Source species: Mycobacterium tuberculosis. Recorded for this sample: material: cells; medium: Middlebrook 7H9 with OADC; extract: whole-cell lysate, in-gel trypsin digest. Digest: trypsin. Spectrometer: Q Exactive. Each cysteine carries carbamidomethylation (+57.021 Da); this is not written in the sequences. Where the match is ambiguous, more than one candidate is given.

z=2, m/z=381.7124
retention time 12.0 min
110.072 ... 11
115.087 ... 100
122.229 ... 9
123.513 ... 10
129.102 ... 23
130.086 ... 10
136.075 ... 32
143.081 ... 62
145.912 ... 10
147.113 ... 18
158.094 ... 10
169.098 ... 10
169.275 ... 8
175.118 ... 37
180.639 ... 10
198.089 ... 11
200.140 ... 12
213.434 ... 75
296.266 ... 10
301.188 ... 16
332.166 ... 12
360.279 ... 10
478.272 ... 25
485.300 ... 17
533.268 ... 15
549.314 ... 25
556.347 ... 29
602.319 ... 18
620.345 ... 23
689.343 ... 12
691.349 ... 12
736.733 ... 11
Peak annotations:
147.113,y1 +K
478.272,y4 +LM(ox)A
549.314,y5 +A
620.345,y6 +A
143.081,b2 +AA
129.102,y1-H2O
130.086,y1-NH3
200.140,y2-H2O
301.188,y3-CH4SO
556.347,y6-CH4SO
115.087,a2
332.166,int. ALM(ox)
Rank 1: AAAALM(ox)AK
Probability correct: 99%
PTMs: oxidation on M6
Chemical formula: C32H59N9O10S
Theoretical neutral mass: 761.4106 Da
Error: -0.4 ppm
Share of listed intensity explained: 51%
Protein: DNA-binding transcriptional activator DevR/DosR (devR, P9WMF9)
Measured neutral mass: 761.410 Da
Residues the ladder does not order: L5-A7